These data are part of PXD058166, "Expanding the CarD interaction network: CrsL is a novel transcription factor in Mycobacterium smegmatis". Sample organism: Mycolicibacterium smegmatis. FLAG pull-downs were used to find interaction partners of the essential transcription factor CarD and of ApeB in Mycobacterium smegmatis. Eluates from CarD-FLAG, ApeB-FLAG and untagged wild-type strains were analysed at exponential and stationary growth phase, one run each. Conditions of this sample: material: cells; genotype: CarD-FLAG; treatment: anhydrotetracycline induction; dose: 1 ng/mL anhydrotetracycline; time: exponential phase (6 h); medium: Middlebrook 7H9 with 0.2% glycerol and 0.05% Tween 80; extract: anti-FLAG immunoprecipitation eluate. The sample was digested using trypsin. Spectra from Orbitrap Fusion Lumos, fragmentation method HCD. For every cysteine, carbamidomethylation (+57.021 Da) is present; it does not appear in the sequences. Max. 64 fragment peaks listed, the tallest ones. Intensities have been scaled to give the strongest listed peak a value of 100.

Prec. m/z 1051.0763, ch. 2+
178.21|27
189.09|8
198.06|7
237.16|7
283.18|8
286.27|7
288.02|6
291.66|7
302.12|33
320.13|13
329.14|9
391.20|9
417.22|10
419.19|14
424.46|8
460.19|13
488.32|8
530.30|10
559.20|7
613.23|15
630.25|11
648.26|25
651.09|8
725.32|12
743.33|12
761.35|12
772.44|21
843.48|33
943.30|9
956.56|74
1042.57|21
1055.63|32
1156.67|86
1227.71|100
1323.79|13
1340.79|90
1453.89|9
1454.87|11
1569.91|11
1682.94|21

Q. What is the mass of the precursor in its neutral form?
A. 2100.138 Da, from (m/z − 1.00728) × 2.

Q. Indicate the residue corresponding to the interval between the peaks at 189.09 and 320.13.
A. A gap of 131.04 fits methionine (M), residue mass 131.04.

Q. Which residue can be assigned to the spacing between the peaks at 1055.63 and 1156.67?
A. Subtraction gives 101.04, which matches the residue mass of threonine (T) (101.05).

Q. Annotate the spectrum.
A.
m/z 417.22: y4
m/z 530.30: y5 +L
m/z 772.44: y7 +NK
m/z 843.48: y8 +A
m/z 956.56: y9 +L
m/z 1055.63: y10 +V
m/z 1156.67: y11 +T
m/z 1227.71: y12 +A
m/z 1340.79: y13 +L
m/z 1682.94: y16 +NDI
m/z 189.09: b2 +ST
m/z 320.13: b3 +M
m/z 419.19: b4 +V
m/z 648.26: b6 +ND
m/z 761.35: b7 +I
m/z 302.12: b3-H2O
m/z 630.25: b6-H2O
m/z 743.33: b7-H2O
m/z 391.20: a4
m/z 329.14: int. VND
m/z 460.19: int. MVND

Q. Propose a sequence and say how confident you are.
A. STMVNDILATVLANKLNGAR - 99%

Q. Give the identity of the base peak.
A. You are looking at y12 at m/z 1227.71, which corresponds to the last 12 residues (ATVLANKLNGAR), charge 1+.

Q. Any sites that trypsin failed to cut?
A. Yes, 1; the enzyme did not cut after K15.

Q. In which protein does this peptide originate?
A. UvrABC system protein A (uvrA, A0QYW4), residues 658 to 677.

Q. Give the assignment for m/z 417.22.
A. The ion y4 gives the peak at m/z 417.22; it corresponds to the last 4 residues (NGAR), charge 1+.